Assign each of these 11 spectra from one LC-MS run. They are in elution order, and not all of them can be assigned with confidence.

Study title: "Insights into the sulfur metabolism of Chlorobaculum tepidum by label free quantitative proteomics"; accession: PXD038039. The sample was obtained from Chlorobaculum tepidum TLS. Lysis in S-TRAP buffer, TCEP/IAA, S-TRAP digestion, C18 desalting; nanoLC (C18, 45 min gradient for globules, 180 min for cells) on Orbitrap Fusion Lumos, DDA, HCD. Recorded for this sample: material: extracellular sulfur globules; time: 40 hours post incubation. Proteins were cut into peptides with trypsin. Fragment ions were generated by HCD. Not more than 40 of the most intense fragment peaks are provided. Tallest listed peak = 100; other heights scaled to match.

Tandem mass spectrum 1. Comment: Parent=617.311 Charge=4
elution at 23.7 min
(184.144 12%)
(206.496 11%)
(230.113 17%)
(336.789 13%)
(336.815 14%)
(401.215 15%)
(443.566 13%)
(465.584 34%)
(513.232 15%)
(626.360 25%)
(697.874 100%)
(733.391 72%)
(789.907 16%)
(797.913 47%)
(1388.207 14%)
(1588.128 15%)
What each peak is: 401.215 y3+ +PER, 626.360 y5+ +PK, 697.874 y12++, 465.584 y12+++, 733.391 y13++ +A, 797.913 y14++ +E, 230.113 int. TQ
Proposed peptides:
- AETQQSNIEAPDNEKGKPKPER: low, 60%

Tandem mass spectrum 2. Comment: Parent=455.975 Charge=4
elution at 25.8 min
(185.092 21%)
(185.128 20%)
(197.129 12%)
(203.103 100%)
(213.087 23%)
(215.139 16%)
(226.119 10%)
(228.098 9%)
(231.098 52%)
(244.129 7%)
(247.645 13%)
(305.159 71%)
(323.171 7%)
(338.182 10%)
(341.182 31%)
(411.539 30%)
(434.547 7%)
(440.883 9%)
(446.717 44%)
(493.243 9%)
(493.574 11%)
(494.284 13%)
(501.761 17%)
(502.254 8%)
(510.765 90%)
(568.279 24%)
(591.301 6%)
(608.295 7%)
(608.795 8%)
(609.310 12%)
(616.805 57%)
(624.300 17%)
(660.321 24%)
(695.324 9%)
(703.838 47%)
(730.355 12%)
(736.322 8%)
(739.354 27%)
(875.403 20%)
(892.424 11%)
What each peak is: 338.182 y2+ +YR, 494.284 y3+ +R, 247.645 y3++, 609.310 y4+ +D, 305.159 y4++, 892.424 y7+ +PAD, 446.717 y7++, 510.765 y8++ +K, 568.279 y9++ +D, 616.805 y10++ +P, 411.539 y10+++, 660.321 y11++ +S, 703.838 y12++ +S, 739.354 y13++ +A, 493.243 y13+++, 231.098 b2+ +TE, 502.254 b5+ +LAS, 591.301 y4-H2O+, 875.403 y7-NH3+, 501.761 y8-H2O++, 608.295 y10-NH3++, 695.324 y12-NH3++, 730.355 y13-H2O++, 213.087 b2-H2O+, 203.103 a2+, 185.092 int. SP, 185.128 int. LA, 244.129 int. DK, 341.182 int. PDK, 624.300 int. PDKPAD, 493.574 y13+++ isotope, 608.795 y10-NH3++ isotope
Proposed peptides:
- TELASSPDKPADDRYR: high, 99%
Backbone bonds with an ion: 11 of 15

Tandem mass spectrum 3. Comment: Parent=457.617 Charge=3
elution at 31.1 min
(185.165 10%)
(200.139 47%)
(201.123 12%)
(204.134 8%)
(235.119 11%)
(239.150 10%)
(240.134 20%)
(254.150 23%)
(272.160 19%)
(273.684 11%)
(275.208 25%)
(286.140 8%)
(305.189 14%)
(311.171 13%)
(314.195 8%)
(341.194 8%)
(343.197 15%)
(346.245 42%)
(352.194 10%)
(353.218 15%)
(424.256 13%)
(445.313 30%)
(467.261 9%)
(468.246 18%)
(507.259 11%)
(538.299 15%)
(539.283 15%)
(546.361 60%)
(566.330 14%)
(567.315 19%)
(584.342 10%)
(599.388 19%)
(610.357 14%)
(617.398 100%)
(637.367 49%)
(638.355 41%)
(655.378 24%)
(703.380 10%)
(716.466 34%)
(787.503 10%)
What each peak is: 275.208 y2+ +KK, 346.245 y3+ +A, 445.313 y4+ +V, 546.361 y5+ +T, 273.684 y5++, 617.398 y6+ +A, 716.466 y7+ +V, 787.503 y8+ +A, 584.342 b5+, 655.378 b6+ +A, 599.388 y6-H2O+, 239.150 b2-H2O+, 240.134 b2-NH3+, 353.218 b3-NH3+, 467.261 b4-H2O+, 468.246 b4-NH3+, 566.330 b5-H2O+, 567.315 b5-NH3+, 637.367 b6-H2O+, 638.355 b6-NH3+, 200.139 int. AK, 201.123 int. TV, 254.150 int. VAT-H2O, 272.160 int. VAT, 286.140 int. DVA, 343.197 int. AVAT
Proposed peptides:
- QKIDVAVATVAKK: high, 99%
Backbone bonds with an ion: 7 of 12

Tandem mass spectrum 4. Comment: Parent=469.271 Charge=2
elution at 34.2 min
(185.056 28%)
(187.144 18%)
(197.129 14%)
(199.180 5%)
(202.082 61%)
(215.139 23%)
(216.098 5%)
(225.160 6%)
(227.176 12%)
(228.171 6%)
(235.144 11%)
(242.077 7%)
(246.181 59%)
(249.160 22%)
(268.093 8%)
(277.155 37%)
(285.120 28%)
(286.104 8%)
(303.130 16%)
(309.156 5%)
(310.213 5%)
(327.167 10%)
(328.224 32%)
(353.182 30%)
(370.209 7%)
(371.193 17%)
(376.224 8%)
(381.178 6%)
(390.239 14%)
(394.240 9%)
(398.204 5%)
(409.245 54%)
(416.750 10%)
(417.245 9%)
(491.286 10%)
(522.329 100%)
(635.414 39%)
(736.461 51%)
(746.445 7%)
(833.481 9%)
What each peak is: 246.181 y2+ +VK, 409.245 y3+ +Y, 522.329 y4+ +L, 635.414 y5+ +I, 736.461 y6+ +T, 202.082 b2+ +SN, 303.130 b3+ +T, 228.171 y2-H2O+, 833.481 y7-NH3+, 416.750 y7-H2O++, 417.245 y7-NH3++, 185.056 b2-NH3+, 285.120 b3-H2O+, 286.104 b3-NH3+, 398.204 b4-H2O+, 187.144 int. TI-CO, 197.129 int. TI-H2O, 199.180 int. IL-CO, 215.139 int. TI, 216.098 int. NT, 227.176 int. IL, 249.160 int. LY-CO, 277.155 int. LY, 310.213 int. TIL-H2O, 328.224 int. TIL, 376.224 int. LYV, 390.239 int. ILY, 491.286 int. TILY
Proposed peptides:
- SNTILYVK: high, 99%
Backbone bonds with an ion: 5 of 7

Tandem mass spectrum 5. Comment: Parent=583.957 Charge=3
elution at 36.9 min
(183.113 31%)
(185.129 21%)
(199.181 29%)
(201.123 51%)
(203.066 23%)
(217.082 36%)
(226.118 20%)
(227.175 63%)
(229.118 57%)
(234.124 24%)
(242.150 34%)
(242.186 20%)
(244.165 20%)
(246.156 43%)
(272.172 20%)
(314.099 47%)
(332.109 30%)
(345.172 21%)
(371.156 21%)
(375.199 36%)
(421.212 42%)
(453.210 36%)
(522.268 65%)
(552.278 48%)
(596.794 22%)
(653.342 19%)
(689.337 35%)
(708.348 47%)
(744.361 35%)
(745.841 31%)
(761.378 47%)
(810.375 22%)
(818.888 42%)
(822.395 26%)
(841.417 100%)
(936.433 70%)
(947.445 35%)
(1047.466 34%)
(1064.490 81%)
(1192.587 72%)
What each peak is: 246.156 y2+ +AR, 375.199 y3+ +E, 522.268 y4+ +F, 708.348 y5+ +W, 822.395 y6+ +N, 936.433 y7+ +N, 1064.490 y8+ +Q, 1192.587 y9+ +K, 596.794 y9++, 653.342 y10++ +I, 761.378 y12++ +SE, 818.888 y13++ +D, 229.118 b2+ +ID, 1047.466 y8-NH3+, 810.375 y13-NH3++, 201.123 a2+, 203.066 int. DS, 217.082 int. SE, 242.186 int. IK, 314.099 int. DSE-H2O, 332.109 int. DSE
Proposed peptides:
- IDSEIKQNNWFEAR: high, 99%
Backbone bonds with an ion: 11 of 13

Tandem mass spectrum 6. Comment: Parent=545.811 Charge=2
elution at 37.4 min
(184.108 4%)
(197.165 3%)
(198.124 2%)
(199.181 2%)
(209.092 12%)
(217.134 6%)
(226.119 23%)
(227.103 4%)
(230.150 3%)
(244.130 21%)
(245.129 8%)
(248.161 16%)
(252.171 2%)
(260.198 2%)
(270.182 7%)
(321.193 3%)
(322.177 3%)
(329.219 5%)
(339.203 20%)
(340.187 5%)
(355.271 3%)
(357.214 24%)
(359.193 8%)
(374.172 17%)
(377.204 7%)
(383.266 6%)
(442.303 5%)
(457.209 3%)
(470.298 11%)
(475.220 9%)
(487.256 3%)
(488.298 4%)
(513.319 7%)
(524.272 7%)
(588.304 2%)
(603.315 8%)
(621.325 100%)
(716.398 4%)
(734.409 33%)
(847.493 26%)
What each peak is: 248.161 y2+ +TK, 377.204 y3+ +E, 524.272 y4+ +F, 621.325 y5+ +P, 734.409 y6+ +I, 847.493 y7+ +L, 488.298 y8++ +K, 244.130 b2+ +DK, 357.214 b3+ +L, 470.298 b4+ +I, 230.150 y2-H2O+, 359.193 y3-H2O+, 603.315 y5-H2O+, 716.398 y6-H2O+, 226.119 b2-H2O+, 227.103 b2-NH3+, 339.203 b3-H2O+, 340.187 b3-NH3+, 329.219 a3+, 442.303 a4+, 217.134 int. PF-CO, 245.129 int. PF, 355.271 int. KLI, 374.172 int. PFE, 475.220 int. PFET, 487.256 int. IPFE
Proposed peptides:
- DKLIPFETK: high, 99%
Backbone bonds with an ion: 7 of 8

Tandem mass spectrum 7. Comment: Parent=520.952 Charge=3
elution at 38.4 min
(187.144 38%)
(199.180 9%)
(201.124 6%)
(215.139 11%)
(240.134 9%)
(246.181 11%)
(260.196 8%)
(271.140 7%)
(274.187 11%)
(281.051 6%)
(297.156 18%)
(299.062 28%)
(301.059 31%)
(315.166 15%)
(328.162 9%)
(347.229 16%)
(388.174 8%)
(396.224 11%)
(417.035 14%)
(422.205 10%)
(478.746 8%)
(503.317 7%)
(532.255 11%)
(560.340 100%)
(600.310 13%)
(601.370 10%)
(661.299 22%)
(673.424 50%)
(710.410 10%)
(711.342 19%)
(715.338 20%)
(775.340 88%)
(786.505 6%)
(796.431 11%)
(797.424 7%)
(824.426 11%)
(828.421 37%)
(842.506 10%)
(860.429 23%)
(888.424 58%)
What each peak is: 246.181 y2+ +VK, 347.229 y3+ +T, 503.317 y5+ +GV, 560.340 y6+ +G, 673.424 y7+ +I, 786.505 y8+ +L, 532.255 b4+, 661.299 b5+ +E, 775.340 b6+ +N, 388.174 b6++, 888.424 b7+ +L, 215.139 y4-NH3++, 711.342 b6-CH4SO+, 824.426 b7-CH4SO+, 860.429 a7+, 201.124 int. VT, 315.166 int. GGVT
Proposed peptides:
- M[Oxidation]RLDENLIGGVTVK: high, 99%
Backbone bonds with an ion: 8 of 13

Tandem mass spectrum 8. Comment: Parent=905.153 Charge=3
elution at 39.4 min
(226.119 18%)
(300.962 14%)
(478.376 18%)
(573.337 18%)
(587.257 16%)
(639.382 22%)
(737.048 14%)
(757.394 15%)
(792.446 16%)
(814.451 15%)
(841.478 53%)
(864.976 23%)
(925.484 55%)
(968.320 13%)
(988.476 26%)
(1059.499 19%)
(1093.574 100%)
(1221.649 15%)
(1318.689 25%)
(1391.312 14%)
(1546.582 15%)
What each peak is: 925.484 y9+, 1093.574 y11+ +PA, 1221.649 y13+ +GA, 1318.689 y14+ +P, 757.394 b7+, 226.119 int. APG
Proposed peptides:
- LQDGMVIKPLSAAAPGAPAPAAQTPNAR: low, 60%

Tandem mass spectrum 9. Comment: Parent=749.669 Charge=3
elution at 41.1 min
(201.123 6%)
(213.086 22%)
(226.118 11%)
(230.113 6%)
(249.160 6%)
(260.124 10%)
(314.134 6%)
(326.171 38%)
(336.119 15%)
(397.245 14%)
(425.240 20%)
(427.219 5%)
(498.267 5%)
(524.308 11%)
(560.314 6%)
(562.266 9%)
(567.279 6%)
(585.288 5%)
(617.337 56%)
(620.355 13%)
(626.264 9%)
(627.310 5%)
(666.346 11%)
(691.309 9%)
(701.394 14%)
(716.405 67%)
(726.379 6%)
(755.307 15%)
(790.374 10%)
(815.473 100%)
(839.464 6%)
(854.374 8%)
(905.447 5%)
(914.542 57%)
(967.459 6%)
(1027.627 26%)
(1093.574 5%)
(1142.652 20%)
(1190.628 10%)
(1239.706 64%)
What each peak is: 626.264 y6+, 755.307 y7+ +E, 854.374 y8+ +V, 967.459 y9+ +L, 336.119 b3+ +DGY, 562.266 y6-CH4SO+, 691.309 y7-CH4SO+, 790.374 y8-CH4SO+
Proposed peptides:
- DGYIDGYGVDPQLVEGM[Oxidation]AGM[Oxidation]K: fairly high, 90%
Backbone bonds with an ion: 5 of 20
Further peaks fit a co-eluting peptide: SATPDLVVVGNAISR (2+, m/z 749.91): 260.124 b3+, 560.314 y5+, 585.288 b6+, 617.337 y6+, 716.405 y7+, 815.473 y8+, 914.542 y9+, 1027.627 y10+, 1142.652 y11+, 1239.706 y12+

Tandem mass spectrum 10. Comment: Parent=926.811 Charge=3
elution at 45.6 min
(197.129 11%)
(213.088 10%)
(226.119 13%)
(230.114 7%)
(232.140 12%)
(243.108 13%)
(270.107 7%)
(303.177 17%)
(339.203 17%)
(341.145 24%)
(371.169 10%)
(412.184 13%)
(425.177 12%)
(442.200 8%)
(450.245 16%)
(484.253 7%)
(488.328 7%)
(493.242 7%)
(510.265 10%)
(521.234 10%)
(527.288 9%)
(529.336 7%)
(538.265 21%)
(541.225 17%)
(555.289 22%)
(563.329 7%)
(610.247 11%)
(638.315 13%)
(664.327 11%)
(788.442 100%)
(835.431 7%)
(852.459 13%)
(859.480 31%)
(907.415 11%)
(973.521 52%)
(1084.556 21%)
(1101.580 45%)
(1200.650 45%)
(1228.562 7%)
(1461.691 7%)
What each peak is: 232.140 y2+ +GR, 303.177 y3+ +A, 450.245 y4+ +F, 563.329 y5+ +L, 788.442 y7+ +PQ, 859.480 y8+ +A, 973.521 y9+ +N, 1101.580 y10+ +Q, 1200.650 y11+ +V, 484.253 b5+, 555.289 b6+ +A, 852.459 b9+ +PVT, 1084.556 y10-NH3+, 538.265 b6-NH3+, 835.431 b9-NH3+, 1461.691 b15-H2O+, 197.129 int. PV, 213.088 int. PD, 226.119 int. PQ, 243.108 int. NQ, 339.203 int. PQL, 341.145 int. PDQ, 371.169 int. AGNQ, 412.184 int. PDQA, 541.225 int. PDQAE, 638.315 int. PVTPDQ
Proposed peptides:
- LAGNQAPVTPDQAESVVQNAPQLFAGR: fairly high, 90%
Backbone bonds with an ion: 12 of 26

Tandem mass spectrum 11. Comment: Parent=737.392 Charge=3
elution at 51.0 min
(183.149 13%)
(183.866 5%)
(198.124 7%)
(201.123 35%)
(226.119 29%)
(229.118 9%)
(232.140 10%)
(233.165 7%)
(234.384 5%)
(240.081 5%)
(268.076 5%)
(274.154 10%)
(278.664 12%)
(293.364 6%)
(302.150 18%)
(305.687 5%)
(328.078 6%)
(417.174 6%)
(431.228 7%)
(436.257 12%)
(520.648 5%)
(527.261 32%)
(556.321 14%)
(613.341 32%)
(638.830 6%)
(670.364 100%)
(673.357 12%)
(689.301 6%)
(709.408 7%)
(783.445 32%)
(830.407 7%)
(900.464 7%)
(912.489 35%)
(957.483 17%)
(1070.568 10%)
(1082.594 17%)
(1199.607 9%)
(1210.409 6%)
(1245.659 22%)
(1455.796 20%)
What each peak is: 232.140 y2+ +GR, 556.321 y5+ +PQV, 278.664 y5++, 613.341 y6+ +G, 670.364 y7+ +G, 783.445 y8+ +L, 912.489 y9+ +E, 1082.594 y11+ +GI, 1245.659 y12+ +Y, 1455.796 y14+ +PI, 229.118 b2+ +DI, 201.123 a2+, 198.124 int. PQ-CO, 226.119 int. PQ, 302.150 int. PGF, 431.228 int. PIYG, 436.257 int. PQPI, 527.261 int. PGFPQ, 673.357 int. PIYGIE
Proposed peptides:
- DIPGFPQPIYGIELGGPQVGR: high, 99%
Backbone bonds with an ion: 10 of 20